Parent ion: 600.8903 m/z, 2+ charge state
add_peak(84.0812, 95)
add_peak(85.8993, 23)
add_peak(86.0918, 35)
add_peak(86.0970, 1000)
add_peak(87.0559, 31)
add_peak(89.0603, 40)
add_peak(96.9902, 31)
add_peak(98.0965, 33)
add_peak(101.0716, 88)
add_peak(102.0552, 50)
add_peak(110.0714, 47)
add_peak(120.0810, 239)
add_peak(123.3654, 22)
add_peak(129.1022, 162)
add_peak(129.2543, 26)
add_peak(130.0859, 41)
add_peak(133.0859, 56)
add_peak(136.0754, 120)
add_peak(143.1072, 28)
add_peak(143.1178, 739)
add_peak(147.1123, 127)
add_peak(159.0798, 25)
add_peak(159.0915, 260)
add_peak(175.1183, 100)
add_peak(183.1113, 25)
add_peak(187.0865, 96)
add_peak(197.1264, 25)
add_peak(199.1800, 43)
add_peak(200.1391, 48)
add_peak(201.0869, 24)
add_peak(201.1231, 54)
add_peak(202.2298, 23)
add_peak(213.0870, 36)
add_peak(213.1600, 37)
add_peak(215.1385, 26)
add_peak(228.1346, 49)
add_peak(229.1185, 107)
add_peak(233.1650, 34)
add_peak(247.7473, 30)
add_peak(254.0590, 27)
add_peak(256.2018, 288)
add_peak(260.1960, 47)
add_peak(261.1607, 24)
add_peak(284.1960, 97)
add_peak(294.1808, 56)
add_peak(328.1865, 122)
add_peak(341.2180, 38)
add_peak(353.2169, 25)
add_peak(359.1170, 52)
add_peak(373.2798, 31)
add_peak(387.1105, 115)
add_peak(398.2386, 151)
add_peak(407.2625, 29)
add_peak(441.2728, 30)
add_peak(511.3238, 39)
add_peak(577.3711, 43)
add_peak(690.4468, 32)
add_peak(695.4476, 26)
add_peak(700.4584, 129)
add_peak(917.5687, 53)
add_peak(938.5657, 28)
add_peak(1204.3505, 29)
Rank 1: (+57.02)-LLNILGLIFK (prob. 0.75); something unlisted (prob. 0.25)
Neutral mass: 1199.766 Da
Interpreted peaks:
add_peak(84.0812, 95) imm K-NH3
add_peak(85.8993, 23) ?
add_peak(86.0918, 35) ?
add_peak(86.0970, 1000) imm L/I
add_peak(87.0559, 31) imm N
add_peak(89.0603, 40) ?
add_peak(96.9902, 31) ?
add_peak(98.0965, 33) ?
add_peak(101.0716, 88) ?
add_peak(102.0552, 50) ?
add_peak(110.0714, 47) ?
add_peak(120.0810, 239) imm F
add_peak(123.3654, 22) ?
add_peak(129.1022, 162) y1-H2O
add_peak(129.2543, 26) ?
add_peak(130.0859, 41) y1-NH3
add_peak(133.0859, 56) ?
add_peak(136.0754, 120) ?
add_peak(143.1072, 28) ?
add_peak(143.1178, 739) a1
add_peak(147.1123, 127) y1
add_peak(159.0798, 25) ?
add_peak(159.0915, 260) ?
add_peak(175.1183, 100) ?
add_peak(183.1113, 25) ?
add_peak(187.0865, 96) ?
add_peak(197.1264, 25) ?
add_peak(199.1800, 43) ?
add_peak(200.1391, 48) int LN-CO
add_peak(201.0869, 24) ?
add_peak(201.1231, 54) ?
add_peak(202.2298, 23) ?
add_peak(213.0870, 36) ?
add_peak(213.1600, 37) ?
add_peak(215.1385, 26) ?
add_peak(228.1346, 49) int LN
add_peak(229.1185, 107) ?
add_peak(233.1650, 34) int IF-CO
add_peak(247.7473, 30) ?
add_peak(254.0590, 27) ?
add_peak(256.2018, 288) a2
add_peak(260.1960, 47) ?
add_peak(261.1607, 24) int IF
add_peak(284.1960, 97) b2
add_peak(294.1808, 56) y2
add_peak(328.1865, 122) ?
add_peak(341.2180, 38) int LNI
add_peak(353.2169, 25) ?
add_peak(359.1170, 52) ?
add_peak(373.2798, 31) ?
add_peak(387.1105, 115) ?
add_peak(398.2386, 151) b3
add_peak(407.2625, 29) y3
add_peak(441.2728, 30) ?
add_peak(511.3238, 39) b4
add_peak(577.3711, 43) y5
add_peak(690.4468, 32) y6
add_peak(695.4476, 26) ?
add_peak(700.4584, 129) ?
add_peak(917.5687, 53) y8
add_peak(938.5657, 28) ?
add_peak(1204.3505, 29) ?

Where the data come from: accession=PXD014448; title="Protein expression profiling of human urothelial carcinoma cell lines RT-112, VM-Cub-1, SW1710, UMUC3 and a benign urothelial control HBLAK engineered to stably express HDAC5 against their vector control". Origin (species): Homo sapiens. The study examines how stable lentiviral overexpression of HDAC5 changes the proteome of four urothelial carcinoma cell lines (RT112, VM-Cub-1, SW1710, UM-UC-3), each compared with its vector-only control. A benign immortalized urothelial cell line (HBLAK) with vector only was included as a non-cancerous reference. Recorded for this sample: strain: UM-UC-3; material: cultured cells; genotype: empty vector control; health: urothelial carcinoma; medium: DMEM GlutaMAX with 10% fetal calf serum. The proteins were cleaved with trypsin. Mass spectrometer: Q Exactive. Fragmentation method: HCD.